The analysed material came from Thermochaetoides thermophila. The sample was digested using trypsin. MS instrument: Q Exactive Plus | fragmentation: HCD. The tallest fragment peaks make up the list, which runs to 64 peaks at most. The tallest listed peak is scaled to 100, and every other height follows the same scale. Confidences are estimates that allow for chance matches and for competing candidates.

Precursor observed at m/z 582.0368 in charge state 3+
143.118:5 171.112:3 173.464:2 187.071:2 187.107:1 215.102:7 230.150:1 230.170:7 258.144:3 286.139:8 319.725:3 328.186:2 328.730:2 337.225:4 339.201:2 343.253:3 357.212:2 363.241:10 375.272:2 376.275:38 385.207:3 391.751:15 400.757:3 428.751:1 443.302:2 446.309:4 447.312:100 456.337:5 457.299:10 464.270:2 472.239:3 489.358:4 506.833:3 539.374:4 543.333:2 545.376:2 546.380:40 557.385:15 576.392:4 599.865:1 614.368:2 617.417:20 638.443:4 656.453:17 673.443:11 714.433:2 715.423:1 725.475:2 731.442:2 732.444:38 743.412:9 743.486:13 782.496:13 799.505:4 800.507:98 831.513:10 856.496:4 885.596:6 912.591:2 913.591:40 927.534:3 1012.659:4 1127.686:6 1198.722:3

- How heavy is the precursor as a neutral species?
  With 1.00728 as the proton mass, (m/z − 1.00728) × 3 = 1743.089 Da.

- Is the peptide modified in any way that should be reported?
  Yes, it carries a TMT 6/10/11-plex tag on the N-terminus and a TMT 6/10/11-plex tag on K13.

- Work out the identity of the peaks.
  376.28: y1; 447.31: y2; 546.38: y3; 617.42: y4; 732.44: y5; 831.51: y6; 343.25: b1; 456.34: b2; 557.39: b3; 656.45: b4; 743.49: b5; 800.51: b6; 913.59: b7; 1012.66: b8; 1127.69: b9; 1198.72: b10; 714.43: y5-H2O; 715.42: y5-NH3; 539.37: b3-H2O; 638.44: b4-H2O; 725.48: b5-H2O; 782.50: b6-H2O; 885.60: a7; 143.12: internal GI-CO; 171.11: internal GI; 187.07: internal DA; 187.11: internal VS; 215.10: internal VD; 258.14: internal SGI; 286.14: internal VDA; 328.19: internal IVD; 357.21: internal VSGI; 385.21: internal GIVD; 230.17: whole tag

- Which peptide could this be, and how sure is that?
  {"[TMT6plex]-ILTVSGIVDAVAK[TMT6plex]": "almost certain, 99%"}

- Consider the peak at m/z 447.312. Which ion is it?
  You are looking at y2 at m/z 447.312, which corresponds to the last 2 residues (AK), charge 1+.

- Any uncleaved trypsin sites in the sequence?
  Zero.

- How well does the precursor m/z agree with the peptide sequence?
  That is an error of -1.5 ppm, since the calculated m/z is 582.0377.

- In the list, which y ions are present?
  y1, y2, y3, y4, y5 and y6.